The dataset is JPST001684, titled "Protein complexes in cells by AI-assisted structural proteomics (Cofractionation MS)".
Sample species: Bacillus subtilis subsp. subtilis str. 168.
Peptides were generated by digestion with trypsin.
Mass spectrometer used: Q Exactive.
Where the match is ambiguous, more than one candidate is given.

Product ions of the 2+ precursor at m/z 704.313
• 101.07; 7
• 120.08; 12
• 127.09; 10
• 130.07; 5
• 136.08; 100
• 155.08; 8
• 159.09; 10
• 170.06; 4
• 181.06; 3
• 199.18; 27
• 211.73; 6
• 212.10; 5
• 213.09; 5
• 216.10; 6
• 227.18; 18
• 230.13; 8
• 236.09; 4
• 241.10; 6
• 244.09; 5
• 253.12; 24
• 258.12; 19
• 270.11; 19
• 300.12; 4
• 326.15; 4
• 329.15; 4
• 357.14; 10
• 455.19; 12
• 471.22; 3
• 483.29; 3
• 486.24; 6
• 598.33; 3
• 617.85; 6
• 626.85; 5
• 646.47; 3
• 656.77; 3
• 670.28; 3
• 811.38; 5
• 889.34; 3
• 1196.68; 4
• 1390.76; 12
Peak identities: 136.08 imm(Y), 253.12 y2, 258.12 b2, 455.19 int PNNE, 159.09 imm(W), 230.13 a2, 101.07 imm(Q), 486.24 b4, 216.10 int SQ, 244.09 int NE, 213.09 int DP, 811.38 b7, 212.10 int PN, 326.15 int PNN, 670.28 int PNNESQ
Call: WALDPNNESQYA
Probability: 75%
Competing matches: something else (25%)